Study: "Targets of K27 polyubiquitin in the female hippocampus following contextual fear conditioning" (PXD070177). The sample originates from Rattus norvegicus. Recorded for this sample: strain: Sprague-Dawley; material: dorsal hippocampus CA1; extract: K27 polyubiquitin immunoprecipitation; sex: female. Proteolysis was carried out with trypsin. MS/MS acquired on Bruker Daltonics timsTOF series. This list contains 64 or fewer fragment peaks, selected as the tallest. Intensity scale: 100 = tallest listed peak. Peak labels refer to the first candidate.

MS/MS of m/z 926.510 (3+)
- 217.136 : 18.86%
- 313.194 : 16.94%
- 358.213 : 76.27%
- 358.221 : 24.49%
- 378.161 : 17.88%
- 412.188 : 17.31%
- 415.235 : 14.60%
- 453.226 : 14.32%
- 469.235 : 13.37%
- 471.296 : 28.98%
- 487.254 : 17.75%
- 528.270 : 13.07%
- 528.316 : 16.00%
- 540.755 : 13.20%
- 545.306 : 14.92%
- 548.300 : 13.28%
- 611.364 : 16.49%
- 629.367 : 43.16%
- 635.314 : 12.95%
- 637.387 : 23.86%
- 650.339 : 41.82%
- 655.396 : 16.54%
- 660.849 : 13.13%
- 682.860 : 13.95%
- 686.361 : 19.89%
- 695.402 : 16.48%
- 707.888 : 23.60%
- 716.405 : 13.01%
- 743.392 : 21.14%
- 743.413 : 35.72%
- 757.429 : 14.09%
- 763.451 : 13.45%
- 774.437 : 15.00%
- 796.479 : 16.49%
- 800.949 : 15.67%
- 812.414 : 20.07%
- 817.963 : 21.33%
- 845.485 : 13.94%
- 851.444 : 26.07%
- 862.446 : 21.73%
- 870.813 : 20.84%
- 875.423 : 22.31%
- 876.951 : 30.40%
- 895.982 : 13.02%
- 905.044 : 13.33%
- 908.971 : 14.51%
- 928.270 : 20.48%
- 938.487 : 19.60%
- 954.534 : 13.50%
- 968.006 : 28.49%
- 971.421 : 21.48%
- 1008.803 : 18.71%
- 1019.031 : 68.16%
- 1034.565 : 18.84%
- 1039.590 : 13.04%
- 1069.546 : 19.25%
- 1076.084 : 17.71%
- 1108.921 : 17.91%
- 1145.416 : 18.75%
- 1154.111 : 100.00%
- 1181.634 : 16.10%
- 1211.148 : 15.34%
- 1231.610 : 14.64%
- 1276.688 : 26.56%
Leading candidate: unidentified
Observed mass: 2776.508 Da